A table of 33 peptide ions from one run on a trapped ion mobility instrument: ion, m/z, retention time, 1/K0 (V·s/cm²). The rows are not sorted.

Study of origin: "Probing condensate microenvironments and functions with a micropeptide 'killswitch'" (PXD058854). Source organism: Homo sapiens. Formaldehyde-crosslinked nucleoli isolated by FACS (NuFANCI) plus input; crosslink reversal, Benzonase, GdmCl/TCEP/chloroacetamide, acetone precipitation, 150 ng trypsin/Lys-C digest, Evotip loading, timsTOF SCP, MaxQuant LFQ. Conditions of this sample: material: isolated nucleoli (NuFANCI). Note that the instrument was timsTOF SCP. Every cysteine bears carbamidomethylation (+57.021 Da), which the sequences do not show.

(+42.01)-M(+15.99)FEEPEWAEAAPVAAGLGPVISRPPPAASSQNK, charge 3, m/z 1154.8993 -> 1/K0 1.124, RT 54.1 min
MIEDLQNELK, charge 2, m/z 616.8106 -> 1/K0 0.926, RT 32.9 min
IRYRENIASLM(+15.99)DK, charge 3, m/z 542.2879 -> 1/K0 0.806, RT 28.4 min
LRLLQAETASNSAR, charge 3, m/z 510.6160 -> 1/K0 0.819, RT 24.2 min
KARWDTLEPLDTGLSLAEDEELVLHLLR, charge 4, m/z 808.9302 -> 1/K0 1.007, RT 62.4 min
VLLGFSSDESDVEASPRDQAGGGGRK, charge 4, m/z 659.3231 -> 1/K0 0.912, RT 30.6 min
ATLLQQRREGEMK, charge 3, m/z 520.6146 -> 1/K0 0.780, RT 14.8 min
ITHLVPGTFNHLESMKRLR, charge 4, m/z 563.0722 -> 1/K0 0.870, RT 35.7 min
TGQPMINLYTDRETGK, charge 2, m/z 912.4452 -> 1/K0 1.082, RT 29.7 min
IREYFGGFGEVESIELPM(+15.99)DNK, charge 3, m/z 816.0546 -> 1/K0 0.929, RT 45.7 min
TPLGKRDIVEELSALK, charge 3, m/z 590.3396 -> 1/K0 0.832, RT 39.3 min
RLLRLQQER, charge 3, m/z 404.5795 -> 1/K0 0.748, RT 14.9 min
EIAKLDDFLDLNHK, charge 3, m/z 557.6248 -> 1/K0 0.825, RT 41.8 min
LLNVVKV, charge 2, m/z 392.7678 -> 1/K0 0.736, RT 34.3 min
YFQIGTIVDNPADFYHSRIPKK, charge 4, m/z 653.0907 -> 1/K0 0.861, RT 41.9 min
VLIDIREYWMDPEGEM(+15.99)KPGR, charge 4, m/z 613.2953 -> 1/K0 0.890, RT 45.5 min
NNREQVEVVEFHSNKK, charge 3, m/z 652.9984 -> 1/K0 0.906, RT 16.5 min
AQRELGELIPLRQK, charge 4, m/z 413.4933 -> 1/K0 0.745, RT 31.7 min
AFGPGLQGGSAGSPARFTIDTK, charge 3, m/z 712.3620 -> 1/K0 0.873, RT 36.0 min
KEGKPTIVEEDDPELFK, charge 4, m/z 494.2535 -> 1/K0 0.806, RT 30.3 min
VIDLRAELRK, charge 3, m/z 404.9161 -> 1/K0 0.712, RT 26.8 min
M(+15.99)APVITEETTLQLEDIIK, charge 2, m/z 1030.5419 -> 1/K0 1.211, RT 53.8 min
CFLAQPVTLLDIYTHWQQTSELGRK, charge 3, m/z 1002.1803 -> 1/K0 1.188, RT 60.0 min
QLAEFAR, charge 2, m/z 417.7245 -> 1/K0 0.785, RT 21.0 min
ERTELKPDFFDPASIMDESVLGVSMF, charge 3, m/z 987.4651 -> 1/K0 1.043, RT 63.1 min
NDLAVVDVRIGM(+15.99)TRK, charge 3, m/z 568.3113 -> 1/K0 0.825, RT 29.8 min
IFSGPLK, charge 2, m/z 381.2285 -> 1/K0 0.718, RT 26.2 min
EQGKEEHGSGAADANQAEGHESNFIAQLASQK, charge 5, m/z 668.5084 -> 1/K0 0.934, RT 31.9 min
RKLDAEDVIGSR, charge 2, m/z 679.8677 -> 1/K0 0.957, RT 20.5 min
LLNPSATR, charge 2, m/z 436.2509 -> 1/K0 0.774, RT 16.6 min
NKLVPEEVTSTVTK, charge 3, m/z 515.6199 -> 1/K0 0.833, RT 27.2 min
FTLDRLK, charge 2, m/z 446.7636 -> 1/K0 0.806, RT 25.5 min
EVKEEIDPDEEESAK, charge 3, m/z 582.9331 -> 1/K0 0.872, RT 16.6 min